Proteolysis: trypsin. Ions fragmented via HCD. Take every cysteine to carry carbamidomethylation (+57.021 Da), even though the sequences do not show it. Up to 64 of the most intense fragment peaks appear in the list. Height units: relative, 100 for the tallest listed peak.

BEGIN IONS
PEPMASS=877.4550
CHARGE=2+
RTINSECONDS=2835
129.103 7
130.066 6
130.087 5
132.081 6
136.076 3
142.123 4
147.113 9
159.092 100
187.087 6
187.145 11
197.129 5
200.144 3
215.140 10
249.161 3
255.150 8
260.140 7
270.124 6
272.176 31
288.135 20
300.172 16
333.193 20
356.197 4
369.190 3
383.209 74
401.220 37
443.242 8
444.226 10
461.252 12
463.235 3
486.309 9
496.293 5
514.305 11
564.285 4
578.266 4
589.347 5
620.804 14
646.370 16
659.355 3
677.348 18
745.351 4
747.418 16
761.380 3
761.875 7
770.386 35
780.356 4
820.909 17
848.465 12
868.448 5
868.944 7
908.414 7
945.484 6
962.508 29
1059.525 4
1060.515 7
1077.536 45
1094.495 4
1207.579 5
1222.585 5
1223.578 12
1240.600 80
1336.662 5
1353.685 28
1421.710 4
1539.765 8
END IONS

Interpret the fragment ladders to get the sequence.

The precursor m/z of 877.4550 at charge 2+ translates to a neutral mass of 1752.895 Da.

Beginning at water plus a proton (19.018), read the y ions from the C-terminus:
y1 147.113: +128.095 = K
y2 333.193: +186.080 = W
y3 461.252: +128.059 = Q
y4 589.347: +128.095 = K
y5 646.370: +57.023 = G
y6 747.418: +101.048 = T
y7 848.465: +101.047 = T
y8 962.508: +114.043 = N
y9 1077.536: +115.028 = D
y10 1240.600: +163.064 = Y
y11 1353.685: +113.085 = L/I
y12 1539.765: +186.080 = W
Delta (MH+ - last y): 214.14 = a gap that could be L/I + T

b ions: N-terminus first, starting mass one proton (1.007):
b2 215.140: +214.133 = a gap that could be L/I + T
b3 401.220: +186.080 = W
b4 514.305: +113.085 = L/I
b ion 1421.710: +907.405 = an unassigned stretch
Step from the final b ion to the whole peptide (MH+ - H2O): 314.18 = a gap that could be K + W

Sequence with mass gaps: {214.133}WLYDNTTGKQWK. Any L could be I.

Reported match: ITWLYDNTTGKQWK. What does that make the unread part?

IT weighs 214.132, for the gap of 214.133.
The whole peptide comes to 1752.884 Da, against 1752.895 measured.

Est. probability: 99%
Explained peaks: 129.103 y1-H2O+, 130.087 y1-NH3+, 136.076 immonium Y, 147.113 y1+, 159.092 immonium W, 187.145 a2+, 197.129 b2-H2O+, 215.140 b2+, 260.140 internal-TW-CO, 270.124 internal-TW-H2O, 272.176 internal-WL-CO, 288.135 internal-TW, 300.172 internal-WL, 333.193 y2+, 383.209 b3-H2O+, 401.220 b3+, 443.242 y3-H2O+, 444.226 y3-NH3+, 461.252 y3+, 463.235 internal-WLY, 486.309 a4+, 496.293 b4-H2O+, 514.305 b4+, 564.285 internal-TWLY, 578.266 internal-WLYD, 589.347 y4+, 620.804 y10++, 646.370 y5+, 659.355 b5-H2O+, 677.348 y11++, 747.418 y6+, 761.380 y12-H2O++, 761.875 y12-NH3++, 770.386 y12++, 820.909 y13++, 848.465 y7+, 868.448 prec-H2O++, 868.944 prec-NH3++, 945.484 y8-NH3+, 962.508 y8+, 1059.525 y9-H2O+, 1060.515 y9-NH3+, 1077.536 y9+, 1222.585 y10-H2O+, 1223.578 y10-NH3+, 1240.600 y10+, 1336.662 y11-NH3+, 1353.685 y11+, 1421.710 b12+, 1539.765 y12+